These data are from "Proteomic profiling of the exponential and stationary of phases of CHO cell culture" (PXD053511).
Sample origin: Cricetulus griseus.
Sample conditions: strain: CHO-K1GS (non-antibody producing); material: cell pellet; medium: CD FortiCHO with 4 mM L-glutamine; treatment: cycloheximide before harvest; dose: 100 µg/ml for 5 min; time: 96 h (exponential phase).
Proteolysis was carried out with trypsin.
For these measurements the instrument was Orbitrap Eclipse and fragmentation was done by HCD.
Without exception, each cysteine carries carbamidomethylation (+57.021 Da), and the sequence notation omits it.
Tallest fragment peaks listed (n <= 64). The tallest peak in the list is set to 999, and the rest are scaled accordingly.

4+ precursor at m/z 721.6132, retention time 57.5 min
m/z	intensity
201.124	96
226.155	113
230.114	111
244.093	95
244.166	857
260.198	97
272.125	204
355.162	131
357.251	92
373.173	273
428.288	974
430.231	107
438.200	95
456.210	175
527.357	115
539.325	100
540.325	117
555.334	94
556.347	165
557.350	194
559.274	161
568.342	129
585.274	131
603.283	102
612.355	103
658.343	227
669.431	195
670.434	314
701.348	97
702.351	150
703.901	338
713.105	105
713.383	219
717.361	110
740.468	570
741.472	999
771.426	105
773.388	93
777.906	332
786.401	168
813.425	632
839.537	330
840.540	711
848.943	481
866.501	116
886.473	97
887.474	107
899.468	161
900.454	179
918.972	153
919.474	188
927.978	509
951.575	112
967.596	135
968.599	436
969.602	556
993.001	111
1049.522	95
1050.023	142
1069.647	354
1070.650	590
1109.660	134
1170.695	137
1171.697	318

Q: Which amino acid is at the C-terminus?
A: Lysine (K)

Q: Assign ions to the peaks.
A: 244.166 (y2 +PK) | 357.251 (y3 +L) | 527.357 (y5 +GL) | 771.426 (y7 +ED) | 1109.660 (y10 +PLK) | 555.334 (y10²⁺) | 612.355 (y11²⁺ +N) | 713.383 (y13²⁺ +SD) | 777.906 (y14²⁺ +E) | 813.425 (y15²⁺ +A) | 848.943 (y16²⁺ +A) | 899.468 (y17²⁺ +T) | 927.978 (y18²⁺ +G) | 1049.522 (y20²⁺ +NE) | 430.231 (b4) | 559.274 (b5 +E) | 658.343 (b6 +V) | 786.401 (b7 +Q) | 226.155 (y2-H2O) | 918.972 (y18-H2O²⁺) | 585.274 (b11-H2O²⁺) | 717.361 (precursor-NH3⁴⁺) | 230.114 (internal-GTA) | 919.474 (y18-H2O²⁺ M+1) | 1050.023 (y20²⁺ M+1)

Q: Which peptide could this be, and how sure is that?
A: VSKDEVQNEGTAAESDNPLKEDGLLPK - secure
Apparently also in the isolation window: GDVTTQVALQPALK, charge 2, m/z 720.91; its peaks: 260.198 (y2) | 272.125 (b3) | 373.173 (b4) | 428.288 (y4) | 556.347 (y5) | 669.431 (y6) | 701.348 (b7) | 740.468 (y7) | 839.537 (y8) | 967.596 (y9)